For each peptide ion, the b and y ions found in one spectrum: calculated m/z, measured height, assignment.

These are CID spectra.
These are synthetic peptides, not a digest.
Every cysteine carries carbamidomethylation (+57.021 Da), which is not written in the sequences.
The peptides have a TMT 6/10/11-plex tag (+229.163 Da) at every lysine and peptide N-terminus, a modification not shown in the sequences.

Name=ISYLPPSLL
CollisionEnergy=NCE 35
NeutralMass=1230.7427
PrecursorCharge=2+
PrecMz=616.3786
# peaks
> 245.186 2 [y2]
> 343.254 2 [b1]
> 429.271 5 [y4]
> 430.286 1 [b2]
> 526.324 95 [y5]
> 593.350 8 [b3]
> 639.408 2 [y6]
> 706.434 100 [b4]
> 803.486 2 [b5]
> 987.571 6 [b7]

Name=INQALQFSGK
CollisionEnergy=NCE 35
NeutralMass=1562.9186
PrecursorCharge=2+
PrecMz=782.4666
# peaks
> 343.254 31 [b1]
> 376.276 18 [y1]
> 433.297 34 [y2]
> 457.297 28 [b2]
> 520.329 65 [y3]
> 585.356 64 [b3]
> 611.343 3 [y9++]
> 656.393 79 [b4]
> 667.398 87 [y4]
> 769.477 61 [b5]
> 795.456 42 [y5]
> 897.536 86 [b6]
> 908.540 84 [y6]
> 979.577 64 [y7]
> 1044.604 44 [b7]
> 1107.636 30 [y8]
> 1131.636 20 [b8]
> 1188.657 11 [b9]
> 1221.679 100 [y9]

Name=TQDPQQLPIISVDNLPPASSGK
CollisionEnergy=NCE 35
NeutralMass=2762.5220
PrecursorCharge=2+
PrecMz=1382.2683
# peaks
> 433.297 2 [y2]
> 459.276 3 [b2]
> 520.329 4 [y3]
> 574.303 47 [b3]
> 607.361 6 [y4]
> 678.398 6 [y5]
> 757.425 1 [y13++]
> 775.451 11 [y6]
> 799.415 5 [b5]
> 872.504 100 [y7]
> 927.473 25 [b6]
> 985.588 9 [y8]
> 1040.557 46 [b7]
> 1095.620 1 [y19++]
> 1099.631 35 [y9]
> 1137.610 3 [b8]
> 1214.658 15 [y10]
> 1217.163 1 [y21++]
> 1250.694 14 [b9]
> 1313.726 5 [y11]
> 1363.778 11 [b10]
> 1400.758 16 [y12]
> 1450.810 4 [b11]
> 1513.842 9 [y13]
> 1549.879 4 [b12]
> 1626.926 1 [y14]
> 1664.906 20 [b13]
> 1723.979 34 [y15]
> 1778.949 8 [b14]
> 1837.063 5 [y16]
> 1892.033 32 [b15]
> 1965.122 1 [y17]
> 1989.085 2 [b16]

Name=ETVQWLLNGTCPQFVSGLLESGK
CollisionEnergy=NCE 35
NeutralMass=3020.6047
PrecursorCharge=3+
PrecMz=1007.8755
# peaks
> 359.213 3 [b1]
> 376.276 28 [y1]
> 433.297 69 [y2]
> 460.260 3 [b2]
> 520.329 90 [y3]
> 559.329 24 [b3]
> 559.835 7 [y9++]
> 633.369 7 [y10++]
> 649.372 93 [y4]
> 687.387 48 [b4]
> 745.924 100 [y12++]
> 762.456 90 [y5]
> 825.940 34 [y13++]
> 873.467 38 [b5]
> 875.540 24 [y6]
> 876.464 21 [y14++]
> 904.974 24 [y15++]
> 932.561 79 [y7]
> 961.996 55 [y16++]
> 986.551 93 [b6]
> 1018.538 10 [y17++]
> 1019.593 100 [y8]
> 1075.080 10 [y18++]
> 1099.635 86 [b7]
> 1118.662 34 [y9]
> 1168.120 3 [y19++]
> 1213.678 55 [b8]
> 1265.730 10 [y10]
> 1270.699 10 [b9]
> 1371.747 48 [b10]
> 1490.842 41 [y12]
> 1531.778 62 [b11]
> 1650.872 3 [y13]
> 1756.889 7 [b13]

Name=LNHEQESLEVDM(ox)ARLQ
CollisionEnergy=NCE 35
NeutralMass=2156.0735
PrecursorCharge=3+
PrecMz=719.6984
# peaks
> 260.160 1 [y2]
> 297.682 3 [b3++]
> 343.254 1 [b1]
> 362.203 9 [b4++]
> 416.262 6 [y3]
> 426.232 20 [b5++]
> 457.297 4 [b2]
> 487.299 8 [y4]
> 489.240 1 [y8++]
> 490.754 42 [b6++]
> 534.270 34 [b7++]
> 589.298 1 [y10++]
> 590.812 9 [b8++]
> 594.356 12 [b3]
> 634.334 41 [y5]
> 653.819 2 [y11++]
> 655.333 100 [b9++]
> 704.867 56 [b10++]
> 723.399 5 [b4]
> 749.361 27 [y6]
> 762.381 24 [b11++]
> 835.898 6 [b12++]
> 848.429 23 [y7]
> 850.899 6 [y14++]
> 851.457 4 [b5]
> 871.417 14 [b13++]
> 907.921 2 [y15++]
> 949.467 20 [b14++]
> 977.472 23 [y8]
> 980.500 5 [b6]
> 1006.009 2 [b15++]
> 1067.532 1 [b7]
> 1090.556 6 [y9]
> 1177.588 6 [y10]
> 1180.616 2 [b8]
> 1306.631 2 [y11]
> 1309.659 1 [b9]

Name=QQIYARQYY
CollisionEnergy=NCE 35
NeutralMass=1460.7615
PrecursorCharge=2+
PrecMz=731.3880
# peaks
> 345.145 9 [y2]
> 358.229 43 [b1]
> 432.206 1 [y6++]
> 473.203 4 [y3]
> 486.287 60 [b2]
> 495.290 87 [b6++]
> 552.777 1 [y8++]
> 559.319 69 [b7++]
> 599.371 84 [b3]
> 629.304 16 [y4]
> 640.851 100 [b8++]
> 700.341 28 [y5]
> 762.435 70 [b4]
> 833.472 59 [b5]
> 863.405 57 [y6]
> 976.489 45 [y7]
> 989.573 26 [b6]
> 1104.547 74 [y8]
> 1117.632 6 [b7]
> 1280.695 2 [b8]

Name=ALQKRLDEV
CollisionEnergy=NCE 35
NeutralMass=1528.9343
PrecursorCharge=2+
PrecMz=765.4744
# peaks
> 301.207 1 [b1]
> 414.291 1 [b2]
> 528.358 2 [b5++]
> 584.900 3 [b6++]
> 615.374 1 [y8++]
> 642.414 100 [b7++]
> 706.935 18 [b8++]
> 988.599 1 [y6]
> 1229.741 1 [y8]